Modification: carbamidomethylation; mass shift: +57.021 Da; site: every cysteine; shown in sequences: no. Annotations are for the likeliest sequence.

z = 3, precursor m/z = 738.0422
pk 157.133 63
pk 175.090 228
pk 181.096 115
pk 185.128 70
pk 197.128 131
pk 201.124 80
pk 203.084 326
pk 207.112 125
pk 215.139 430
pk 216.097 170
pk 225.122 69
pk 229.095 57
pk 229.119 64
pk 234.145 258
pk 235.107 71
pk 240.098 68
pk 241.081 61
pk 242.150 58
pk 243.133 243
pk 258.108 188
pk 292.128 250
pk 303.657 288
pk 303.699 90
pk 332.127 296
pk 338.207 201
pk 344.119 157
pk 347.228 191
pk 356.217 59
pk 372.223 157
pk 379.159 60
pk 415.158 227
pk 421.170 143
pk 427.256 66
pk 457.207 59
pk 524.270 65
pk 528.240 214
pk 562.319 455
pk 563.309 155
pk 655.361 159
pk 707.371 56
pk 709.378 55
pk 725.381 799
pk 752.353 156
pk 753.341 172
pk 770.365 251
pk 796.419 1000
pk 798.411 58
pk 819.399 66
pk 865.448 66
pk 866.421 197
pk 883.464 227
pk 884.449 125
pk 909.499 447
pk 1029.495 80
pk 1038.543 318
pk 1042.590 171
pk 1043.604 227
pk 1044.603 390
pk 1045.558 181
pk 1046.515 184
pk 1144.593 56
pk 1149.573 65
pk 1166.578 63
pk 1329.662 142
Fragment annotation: {"LA-CO internal": 157.133, "LA internal": 185.128, "LS internal": 201.124, "AY-CO internal": 207.112, "a2": 215.139, "SQ internal": 216.097, "b2-H2O": 225.122, "NN internal": 229.095, "DI internal": 229.119, "y2": 234.145, "AY internal": 235.107, "QE-H2O internal": 240.098, "QL internal": 242.150, "b2": 243.133, "QE internal": 258.108, "YQ internal": 292.128, "b3-H2O": 338.207, "NND internal": 344.119, "y3": 347.228, "b3": 356.217, "YSQ internal": 379.159, "ANND internal": 415.158, "YQE internal": 421.170, "b4": 427.256, "b5-NH3": 524.270, "y5": 562.319, "y6-H2O": 707.371, "y6": 725.381, "b7-H2O": 752.353, "b7-NH3": 753.341, "b7": 770.365, "y7": 796.419, "b8-H2O": 865.448, "b8-NH3": 866.421, "y8": 909.499, "b9-NH3": 1029.495, "y9": 1038.543, "b9": 1046.515, "y10-NH3": 1149.573, "y11": 1329.662}
Sequence: ELLANNDIYQEIAYSQLSK (confidence 0.99)
PTMs: none; Elemental formula: C98H154N24O34; Theoretical neutral mass: 2211.1059 Da; Backbone bonds with an ion: 13 of 18; Protein match: ABC transporter ATP-binding protein (IGS65_003585, A0AAX1K4C0); Neutral mass: 2211.105 Da; Residues whose order the peaks leave open: E1-L2, N5-D7, S15-Q16, S18-K19

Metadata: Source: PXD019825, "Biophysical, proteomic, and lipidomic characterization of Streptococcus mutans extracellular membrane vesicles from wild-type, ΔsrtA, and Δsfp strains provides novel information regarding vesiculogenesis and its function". Sample origin: Streptococcus mutans serotype C. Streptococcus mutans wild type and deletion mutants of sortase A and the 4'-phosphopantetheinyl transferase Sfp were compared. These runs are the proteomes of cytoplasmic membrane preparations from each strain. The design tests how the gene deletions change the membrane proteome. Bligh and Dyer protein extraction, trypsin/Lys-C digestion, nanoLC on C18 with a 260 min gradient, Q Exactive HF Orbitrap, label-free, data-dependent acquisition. The sample: material: cytoplasmic membrane; medium: Terleckyj defined medium; genotype: wild type. Proteolysis: trypsin. Spectrometer: Q Exactive HF.